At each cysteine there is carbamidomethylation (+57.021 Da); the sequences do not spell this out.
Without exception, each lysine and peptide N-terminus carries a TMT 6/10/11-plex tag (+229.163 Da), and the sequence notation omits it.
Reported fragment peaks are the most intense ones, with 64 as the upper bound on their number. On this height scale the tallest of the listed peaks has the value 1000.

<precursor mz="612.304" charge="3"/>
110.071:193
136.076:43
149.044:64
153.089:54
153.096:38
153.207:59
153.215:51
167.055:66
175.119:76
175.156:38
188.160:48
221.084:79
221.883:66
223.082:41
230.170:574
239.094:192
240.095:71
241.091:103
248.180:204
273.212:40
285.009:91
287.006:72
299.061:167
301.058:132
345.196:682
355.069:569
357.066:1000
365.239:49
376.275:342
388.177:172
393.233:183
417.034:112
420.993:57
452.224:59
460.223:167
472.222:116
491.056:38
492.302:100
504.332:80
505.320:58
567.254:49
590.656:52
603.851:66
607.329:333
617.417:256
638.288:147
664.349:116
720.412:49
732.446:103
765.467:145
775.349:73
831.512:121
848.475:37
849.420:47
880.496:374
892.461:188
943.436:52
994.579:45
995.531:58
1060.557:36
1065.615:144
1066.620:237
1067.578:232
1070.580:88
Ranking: {"AFSELDPAHADNYR": 0.90}
Chemical formula: C78[13C]4H120N21[15N]O26; Theoretical neutral mass: 1833.8849 Da; Intensity explained: 21%; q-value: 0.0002; Protein's organism: Oceanidesulfovibrio marinus; Neutral mass: 1833.890 Da
Assigned peaks:
- 175.119: y1
- 452.224: y3
- 567.254: y4
- 638.288: y5
- 775.349: y6
- 388.177: y6++
- 943.436: y8
- 472.222: y8++
- 664.349: b4
- 892.461: b6
- 1060.557: b8
- 273.212: a1
- 110.071: immonium H
- 136.076: immonium Y
- 230.170: cleaved tag

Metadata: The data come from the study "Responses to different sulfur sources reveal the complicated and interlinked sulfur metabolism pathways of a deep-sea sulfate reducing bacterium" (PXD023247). Organism(s): Oceanidesulfovibrio marinus. Sample conditions: run type: fraction series; strain: CS1; material: cells. Digestion was done with trypsin. Fragmentation by HCD; spectra measured on Q Exactive Plus.